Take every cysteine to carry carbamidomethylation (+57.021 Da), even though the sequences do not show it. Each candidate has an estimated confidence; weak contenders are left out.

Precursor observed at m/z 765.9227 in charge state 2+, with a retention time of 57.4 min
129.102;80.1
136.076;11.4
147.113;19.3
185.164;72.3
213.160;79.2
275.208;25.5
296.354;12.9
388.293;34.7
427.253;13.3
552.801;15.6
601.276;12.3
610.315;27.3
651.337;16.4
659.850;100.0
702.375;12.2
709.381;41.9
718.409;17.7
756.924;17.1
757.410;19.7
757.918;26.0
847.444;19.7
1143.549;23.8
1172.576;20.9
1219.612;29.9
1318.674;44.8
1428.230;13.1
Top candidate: IVVN(deam)EKESQDLKK
Match confidence: 99%
Mass error: +0.5 ppm
Intensity explained: 90%
Bonds covered: 9 of 12
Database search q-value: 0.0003
From protein: 5'-3' exoribonuclease 1 (XRN1, P22147)
Location: 1460-1472
Order not fixed by the main ion series: E5-K6, S8-D10
Ion assignments:
y11(2+): 659.85
y1-18: 129.10
b2: 213.16
a2: 185.16
y11: 1318.67
y12(2+): 709.38
y3: 388.29
y10: 1219.61
y10(2+): 610.32
precursor-17(2+) isotope: 757.92
y2: 275.21
b10: 1143.55
y7: 847.44
precursor-17(2+): 757.41
y1: 147.11
y6: 718.41
precursor-18(2+): 756.92
y11-17(2+): 651.34
y9(2+): 552.80
b4: 427.25

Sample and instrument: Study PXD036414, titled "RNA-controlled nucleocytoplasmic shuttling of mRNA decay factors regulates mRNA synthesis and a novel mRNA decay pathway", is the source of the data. The biological source of the sample is Saccharomyces cerevisiae. Recorded for this sample: treatment: anti-FLAG pull-down (bait Xrn1-FLAG); extract: SDS-PAGE in-gel tryptic digest. Enzymatic digestion was performed using trypsin. Spectra were acquired by HCD fragmentation; the instrument was Q Exactive.